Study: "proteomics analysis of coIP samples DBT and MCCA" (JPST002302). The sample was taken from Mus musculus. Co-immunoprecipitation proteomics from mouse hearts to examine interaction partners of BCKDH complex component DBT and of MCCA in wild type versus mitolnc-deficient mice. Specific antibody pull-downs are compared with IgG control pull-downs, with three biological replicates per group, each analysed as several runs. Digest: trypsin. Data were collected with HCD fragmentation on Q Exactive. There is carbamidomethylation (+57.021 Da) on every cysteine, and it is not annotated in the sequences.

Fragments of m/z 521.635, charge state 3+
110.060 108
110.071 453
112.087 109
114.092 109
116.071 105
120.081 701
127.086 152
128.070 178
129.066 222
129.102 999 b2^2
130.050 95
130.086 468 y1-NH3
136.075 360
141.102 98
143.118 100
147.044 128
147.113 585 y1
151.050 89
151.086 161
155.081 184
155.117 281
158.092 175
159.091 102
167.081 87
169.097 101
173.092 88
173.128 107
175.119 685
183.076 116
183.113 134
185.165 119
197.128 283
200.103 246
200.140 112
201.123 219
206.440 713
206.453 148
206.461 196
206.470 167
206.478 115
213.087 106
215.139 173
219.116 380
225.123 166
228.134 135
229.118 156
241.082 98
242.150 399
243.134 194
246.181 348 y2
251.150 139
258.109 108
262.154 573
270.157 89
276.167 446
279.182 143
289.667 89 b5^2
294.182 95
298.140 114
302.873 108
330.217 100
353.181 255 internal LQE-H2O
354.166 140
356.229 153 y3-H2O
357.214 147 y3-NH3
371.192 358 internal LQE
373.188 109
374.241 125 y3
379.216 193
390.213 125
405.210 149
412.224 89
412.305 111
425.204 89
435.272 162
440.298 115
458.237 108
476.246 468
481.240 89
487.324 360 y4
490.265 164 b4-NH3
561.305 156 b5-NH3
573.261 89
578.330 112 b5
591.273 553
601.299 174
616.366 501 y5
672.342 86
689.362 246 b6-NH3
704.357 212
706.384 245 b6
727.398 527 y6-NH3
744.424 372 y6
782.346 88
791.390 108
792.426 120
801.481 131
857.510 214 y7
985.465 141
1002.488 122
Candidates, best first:
#1 KKVEAQLQELQVK with a sodium ion in place of a proton (+21.982 Da) (unlocalised) (0.90)
Source protein: Myosin-9 (Myh9, Q8VDD5); Measured neutral mass: 1561.883 Da